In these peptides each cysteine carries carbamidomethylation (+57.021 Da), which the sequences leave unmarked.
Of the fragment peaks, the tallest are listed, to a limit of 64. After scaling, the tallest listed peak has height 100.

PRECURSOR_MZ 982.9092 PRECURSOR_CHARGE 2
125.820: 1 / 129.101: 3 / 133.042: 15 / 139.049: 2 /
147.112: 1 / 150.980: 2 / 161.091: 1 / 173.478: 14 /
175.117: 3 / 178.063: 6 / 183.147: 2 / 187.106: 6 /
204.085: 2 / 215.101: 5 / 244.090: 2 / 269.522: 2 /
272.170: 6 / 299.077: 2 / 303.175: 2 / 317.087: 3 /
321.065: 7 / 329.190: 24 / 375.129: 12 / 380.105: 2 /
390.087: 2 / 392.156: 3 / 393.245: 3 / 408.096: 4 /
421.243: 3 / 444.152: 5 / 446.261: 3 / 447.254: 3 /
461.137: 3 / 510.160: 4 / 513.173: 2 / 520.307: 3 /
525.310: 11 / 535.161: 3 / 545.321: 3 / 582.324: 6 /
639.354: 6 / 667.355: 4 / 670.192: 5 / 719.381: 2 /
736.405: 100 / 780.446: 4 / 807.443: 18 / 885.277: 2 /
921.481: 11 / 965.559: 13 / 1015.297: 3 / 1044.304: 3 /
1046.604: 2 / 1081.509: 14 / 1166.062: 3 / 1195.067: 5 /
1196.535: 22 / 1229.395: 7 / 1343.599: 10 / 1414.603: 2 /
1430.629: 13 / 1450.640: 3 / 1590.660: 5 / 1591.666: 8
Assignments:
y1 +R	175.117
y2 +P	272.170
y3 +G	329.190
y5 +PV	525.310
y6 +G	582.324
y7 +G	639.354
y8 +P	736.405
y9 +A	807.443
y10 +N	921.481
y11 +C	1081.509
y12 +D	1196.535
y13 +F	1343.599
y14 +S	1430.629
y15 +C	1590.660
b2 +DV	215.101
b3 +C	375.129
b4 +C	535.161
b8	1044.304
b10 +NA	1229.395
y8-NH3	719.381
a2	187.106
int(CC)	321.065
int(CCS-H2O)	390.087
int(CCS)	408.096
int(DCNA)	461.137
int(CSFD)	510.160
immonium C(cam)	133.042
y15 13C	1591.666
Assignment: DVCCSFDCNAPGGPVGPR
P(correct): 99%
PTMs: only the fixed ones; Chemical formula: C79H121N25O28S3; Theoretical neutral mass: 1963.7975 Da; Matched intensity: 73%; Bonds covered: 15 of 17; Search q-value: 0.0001; Species: Labeo rohita; Order taken from the database: D1-V2, P14-V15

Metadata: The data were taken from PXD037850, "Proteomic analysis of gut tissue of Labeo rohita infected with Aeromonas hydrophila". Biological source: Labeo rohita. Sample conditions: material: intestine tissue; treatment: vehicle (PBS injection); time: 48 hours post infection. Protein cleavage by trypsin. Instrument = Orbitrap Fusion; fragmentation = HCD.